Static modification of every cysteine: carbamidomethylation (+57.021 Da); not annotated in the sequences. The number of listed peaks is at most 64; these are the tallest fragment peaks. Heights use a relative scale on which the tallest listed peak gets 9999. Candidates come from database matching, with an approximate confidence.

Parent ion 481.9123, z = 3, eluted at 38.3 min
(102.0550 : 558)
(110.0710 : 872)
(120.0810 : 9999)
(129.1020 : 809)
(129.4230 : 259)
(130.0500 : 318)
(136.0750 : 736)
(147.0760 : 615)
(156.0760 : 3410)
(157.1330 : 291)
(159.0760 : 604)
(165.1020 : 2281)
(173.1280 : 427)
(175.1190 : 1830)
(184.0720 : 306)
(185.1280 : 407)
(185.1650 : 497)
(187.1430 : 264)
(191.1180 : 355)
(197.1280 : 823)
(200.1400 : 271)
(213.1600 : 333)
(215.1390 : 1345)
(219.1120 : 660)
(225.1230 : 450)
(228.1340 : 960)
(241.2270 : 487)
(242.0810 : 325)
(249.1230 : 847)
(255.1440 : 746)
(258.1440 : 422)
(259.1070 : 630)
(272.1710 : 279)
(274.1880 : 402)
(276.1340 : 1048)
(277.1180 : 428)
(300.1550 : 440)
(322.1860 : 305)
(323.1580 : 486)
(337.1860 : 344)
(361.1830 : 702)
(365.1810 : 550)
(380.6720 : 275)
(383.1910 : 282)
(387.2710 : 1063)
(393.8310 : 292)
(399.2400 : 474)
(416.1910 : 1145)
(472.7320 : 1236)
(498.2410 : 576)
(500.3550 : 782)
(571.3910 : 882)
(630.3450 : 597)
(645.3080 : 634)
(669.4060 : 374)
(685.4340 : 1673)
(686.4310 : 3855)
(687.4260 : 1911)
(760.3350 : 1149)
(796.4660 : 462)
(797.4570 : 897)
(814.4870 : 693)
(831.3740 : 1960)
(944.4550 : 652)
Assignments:
102.0550	a(1)
110.0710	imm(H)
120.0810	imm(F)
157.1330	int(IA-CO)
159.0760	int(TG)
175.1190	y(1)
185.1280	int(IA)
185.1650	int(VI-CO)
213.1600	int(VI)
215.1390	a(2)
225.1230	b(2)-H2O
258.1440	int(TGV)
300.1550	int(IAD)
323.1580	y(5)²⁺
361.1830	y(3)
380.6720	y(6)²⁺
383.1910	b(4)-H2O
416.1910	y(7)²⁺
472.7320	y(8)²⁺
498.2410	y(4)
645.3080	y(5)
760.3350	y(6)
831.3740	y(7)
944.4550	y(8)
Sequence: ELTGVIADFHGER
Est. probability: 99%
Chemical formula: C63H98N18O21
Monoisotopic mass: 1442.7154 Da
Explained intensity: 45%
Bond coverage: 7 of 12
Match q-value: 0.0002
Protein: Uncharacterized HTH-type transcriptional regulator Rv1830 (Rv1830, P9WME5)
Location: 187-199
Observed mass: 1442.715 Da
Residues the ladder does not order: E1-V5, G11-E12
Likely interfering peptide: FQNALLVR [z=2] - y(2) 274.1880, b(2) 276.1340, y(3) 387.2710, y(4) 500.3550, y(5) 571.3910, y(6) 685.4340

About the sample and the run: The study covers Homo sapiens and Mycobacterium tuberculosis H37Rv. Sample conditions: material: exhaled breath condensate; extract: total protein, trypsin digest. The enzyme used for digestion was trypsin. Instrument: Q Exactive HF-X.